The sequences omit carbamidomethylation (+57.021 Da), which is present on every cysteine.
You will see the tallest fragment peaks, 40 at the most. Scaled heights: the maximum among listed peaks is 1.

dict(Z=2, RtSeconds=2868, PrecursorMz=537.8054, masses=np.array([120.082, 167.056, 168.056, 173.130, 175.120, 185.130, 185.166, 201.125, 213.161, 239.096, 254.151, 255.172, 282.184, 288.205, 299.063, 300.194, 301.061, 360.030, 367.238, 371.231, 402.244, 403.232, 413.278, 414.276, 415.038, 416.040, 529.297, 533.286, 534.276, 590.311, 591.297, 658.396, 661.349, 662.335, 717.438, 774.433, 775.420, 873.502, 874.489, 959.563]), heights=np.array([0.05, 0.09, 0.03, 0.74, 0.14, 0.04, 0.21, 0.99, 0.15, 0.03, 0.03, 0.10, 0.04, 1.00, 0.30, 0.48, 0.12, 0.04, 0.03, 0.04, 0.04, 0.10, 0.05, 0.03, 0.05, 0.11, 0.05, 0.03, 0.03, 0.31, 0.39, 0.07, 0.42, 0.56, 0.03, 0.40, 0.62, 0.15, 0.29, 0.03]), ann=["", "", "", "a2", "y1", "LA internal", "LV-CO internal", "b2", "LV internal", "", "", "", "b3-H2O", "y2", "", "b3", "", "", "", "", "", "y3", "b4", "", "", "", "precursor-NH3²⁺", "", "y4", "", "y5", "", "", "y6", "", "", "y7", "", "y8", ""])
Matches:
- SLVLAGMN(deam)LR | secure, 99%
Protein: Leucine-rich repeat neuronal protein 2 (LRRN2, O75325)
Measured neutral mass: 1073.596 Da
Residues the ladder does not order: S1-L2

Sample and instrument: Species of origin: Homo sapiens. Proteins were proteolysed with trypsin. Precursor fragmentation: HCD.